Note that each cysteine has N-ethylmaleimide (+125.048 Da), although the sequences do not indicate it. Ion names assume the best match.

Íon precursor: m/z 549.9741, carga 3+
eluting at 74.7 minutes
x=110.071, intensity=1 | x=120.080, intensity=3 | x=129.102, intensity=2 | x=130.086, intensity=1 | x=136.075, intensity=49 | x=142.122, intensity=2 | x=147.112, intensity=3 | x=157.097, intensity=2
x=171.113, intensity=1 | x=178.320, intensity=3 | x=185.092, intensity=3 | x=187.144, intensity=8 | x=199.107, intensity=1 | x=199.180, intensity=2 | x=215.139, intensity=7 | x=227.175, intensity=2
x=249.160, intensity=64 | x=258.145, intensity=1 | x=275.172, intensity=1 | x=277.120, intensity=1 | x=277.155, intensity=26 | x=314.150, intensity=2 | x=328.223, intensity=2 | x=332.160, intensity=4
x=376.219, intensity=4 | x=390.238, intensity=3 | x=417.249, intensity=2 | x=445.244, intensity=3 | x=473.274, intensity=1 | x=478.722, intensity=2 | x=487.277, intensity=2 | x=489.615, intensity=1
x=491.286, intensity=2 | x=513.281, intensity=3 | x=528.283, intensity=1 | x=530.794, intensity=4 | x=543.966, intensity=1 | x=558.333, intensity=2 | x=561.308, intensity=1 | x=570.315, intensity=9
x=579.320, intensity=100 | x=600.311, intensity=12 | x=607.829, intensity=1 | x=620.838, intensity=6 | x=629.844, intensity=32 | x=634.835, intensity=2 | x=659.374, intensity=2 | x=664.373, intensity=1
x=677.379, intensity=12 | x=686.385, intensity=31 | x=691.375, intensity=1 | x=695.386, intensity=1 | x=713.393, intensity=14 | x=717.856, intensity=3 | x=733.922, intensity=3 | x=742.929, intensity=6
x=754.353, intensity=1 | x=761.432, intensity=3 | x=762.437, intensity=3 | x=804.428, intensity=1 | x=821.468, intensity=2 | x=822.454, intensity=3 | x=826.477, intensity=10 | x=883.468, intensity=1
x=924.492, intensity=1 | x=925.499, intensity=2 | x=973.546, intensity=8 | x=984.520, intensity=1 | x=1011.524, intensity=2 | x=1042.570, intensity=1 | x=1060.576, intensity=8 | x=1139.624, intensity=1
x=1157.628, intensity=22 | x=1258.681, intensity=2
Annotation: 110.071 immonium H | 120.080 immonium F | 129.102 y(1)-H2O | 130.086 y(1)-NH3 | 136.075 immonium Y | 147.112 y(1) | 157.097 PS-CO internal | 171.113 TP-CO internal | 185.092 PS internal | 187.144 LT-CO internal | 199.107 TP internal | 199.180 LL-CO internal | 215.139 LT internal | 227.175 LL internal | 249.160 a(2) | 258.145 y(2)-NH3 | 275.172 y(2) | 277.155 b(2) | 314.150 PSF-H2O internal | 328.223 LLT internal | 332.160 PSF internal | 376.219 y(3) | 390.238 b(3) | 445.244 PSFL internal | 473.274 b(4)-H2O | 487.277 y(8)++ | 491.286 b(4) | 513.281 y(4) | 530.794 y(9)++ | 543.966 p-H2O+++ | 558.333 PSFLL internal | 570.315 y(10)-H2O++ | 579.320 y(10)++ | 600.311 y(5) | 620.838 y(11)-H2O++ | 629.844 y(11)++ | 677.379 y(12)-H2O++ | 686.385 y(12)++ | 695.386 y(6)-H2O | 713.393 y(6) | 733.922 y(13)-H2O++ | 742.929 y(13)++ | 804.428 b(7)-H2O | 826.477 y(7) | 973.546 y(8) | 1042.570 y(9)-H2O | 1060.576 y(9) | 1139.624 y(10)-H2O | 1157.628 y(10) | 1258.681 y(11)
First choice: YLLTPSFLLSHTQK, 0.99
Calculated monoisotopic mass: 1646.9032 Da | Bonds covered: 13 of 13 | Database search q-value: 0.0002 | Precursor neutral mass: 1646.900 Da | Order taken from the database: none

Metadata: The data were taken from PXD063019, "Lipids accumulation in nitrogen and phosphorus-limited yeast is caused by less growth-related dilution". Species listed for the study: Yarrowia lipolytica and Rhodotorula toruloides. enzyme=trypsin. These are HCD spectra.